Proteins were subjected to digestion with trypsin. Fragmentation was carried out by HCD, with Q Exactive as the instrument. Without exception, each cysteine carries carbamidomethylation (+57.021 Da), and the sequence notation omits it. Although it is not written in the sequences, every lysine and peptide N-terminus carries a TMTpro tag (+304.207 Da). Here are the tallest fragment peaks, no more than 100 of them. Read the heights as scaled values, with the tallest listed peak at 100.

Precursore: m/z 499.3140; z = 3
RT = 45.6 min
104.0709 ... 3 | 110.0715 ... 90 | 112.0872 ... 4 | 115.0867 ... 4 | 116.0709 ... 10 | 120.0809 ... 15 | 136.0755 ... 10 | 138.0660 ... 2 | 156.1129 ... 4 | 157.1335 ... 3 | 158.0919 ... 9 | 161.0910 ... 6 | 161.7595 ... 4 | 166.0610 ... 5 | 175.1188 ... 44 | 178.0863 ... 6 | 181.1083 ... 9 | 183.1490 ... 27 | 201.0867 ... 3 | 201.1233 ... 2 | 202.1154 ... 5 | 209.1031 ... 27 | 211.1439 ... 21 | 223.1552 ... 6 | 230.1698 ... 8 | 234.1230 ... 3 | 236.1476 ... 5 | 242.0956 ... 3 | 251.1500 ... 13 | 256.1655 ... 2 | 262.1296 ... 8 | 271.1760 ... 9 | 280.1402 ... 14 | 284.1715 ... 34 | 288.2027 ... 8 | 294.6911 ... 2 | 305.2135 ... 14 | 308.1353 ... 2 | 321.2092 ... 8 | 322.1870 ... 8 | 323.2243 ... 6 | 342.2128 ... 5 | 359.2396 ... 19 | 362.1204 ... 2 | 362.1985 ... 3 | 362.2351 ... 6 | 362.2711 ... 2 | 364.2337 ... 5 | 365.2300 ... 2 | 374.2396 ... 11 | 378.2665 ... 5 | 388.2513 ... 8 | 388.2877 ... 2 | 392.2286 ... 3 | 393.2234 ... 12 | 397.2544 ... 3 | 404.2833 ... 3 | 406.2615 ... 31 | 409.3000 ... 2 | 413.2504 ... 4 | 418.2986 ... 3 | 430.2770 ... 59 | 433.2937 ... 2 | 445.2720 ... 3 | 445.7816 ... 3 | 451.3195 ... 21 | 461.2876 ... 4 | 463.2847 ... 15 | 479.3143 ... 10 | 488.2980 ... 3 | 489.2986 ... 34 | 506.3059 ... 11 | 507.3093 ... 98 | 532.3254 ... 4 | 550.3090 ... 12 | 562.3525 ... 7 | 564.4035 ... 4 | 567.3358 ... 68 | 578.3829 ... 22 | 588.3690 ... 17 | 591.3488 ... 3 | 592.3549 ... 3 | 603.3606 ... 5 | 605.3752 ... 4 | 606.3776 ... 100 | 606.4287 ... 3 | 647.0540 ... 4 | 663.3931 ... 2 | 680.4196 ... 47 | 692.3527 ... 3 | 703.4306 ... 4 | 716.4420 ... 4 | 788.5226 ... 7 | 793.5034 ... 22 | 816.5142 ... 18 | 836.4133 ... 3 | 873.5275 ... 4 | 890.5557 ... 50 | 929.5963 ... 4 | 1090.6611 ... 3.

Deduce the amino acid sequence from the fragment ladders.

Precursor neutral mass is 1494.920 Da (m/z 499.3140, charge state 3+).

Reading from the C-terminal end, the y series starts at water plus a proton (19.018):
y1 175.1188: +156.1010 = R
y2 288.2027: +113.0839 = L/I
y3 359.2396: +71.0369 = A
y4 430.2770: +71.0374 = A
y5 567.3358: +137.0588 = H
y6 680.4196: +113.0838 = L/I
y7 793.5034: +113.0838 = L/I
y8 890.5557: +97.0523 = P
Mass difference, last y ion to MH+: 605.37 = residues not identified by this step

b ladder, starting at 1.007 for a proton, read from the N-terminus:
b1 406.2615: +405.2542 = T with the terminal +304.21
b2 507.3093: +101.0478 = T
b3 606.3776: +99.0683 = V
b4 703.4306: +97.0530 = P
b5 816.5142: +113.0836 = L/I
b6 929.5963: +113.0821 = L/I

The spectrum matches TTVPLLHAAIR, whose calculated mass is 1494.921 Da. The steps do not tell L from I, so the letters chosen there are not shown by the ladders.

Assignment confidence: 0.99
Fragment annotation:
  175.12 y1+
  288.20 y2+
  359.24 y3+
  430.28 y4+
  567.34 y5+
  284.17 y5++
  680.42 y6+
  793.50 y7+
  397.25 y7++
  890.56 y8+
  445.78 y8++
  406.26 b1+
  507.31 b2+
  606.38 b3+
  703.43 b4+
  816.51 b5+
  929.60 b6+
  158.09 y1-NH3+
  271.18 y2-NH3+
  342.21 y3-NH3+
  413.25 y4-NH3+
  550.31 y5-NH3+
  663.39 y6-NH3+
  873.53 y8-NH3+
  489.30 b2-H2O+
  588.37 b3-H2O+
  378.27 a1+
  479.31 a2+
  578.38 a3+
  788.52 a5+
  181.11 int HA-CO
  183.15 int PL-CO
  201.12 int TV
  209.10 int HA
  211.14 int PL
  223.16 int LH-CO
  251.15 int LH
  256.17 int AAI
  280.14 int HAA
  322.19 int LHA
  364.23 int LLH
  393.22 int LHAA
  461.29 int PLLH
  532.33 int PLLHA
  603.36 int PLLHAA
  110.07 H immonium
  112.09 R-NH3 immonium
  305.21 tag ion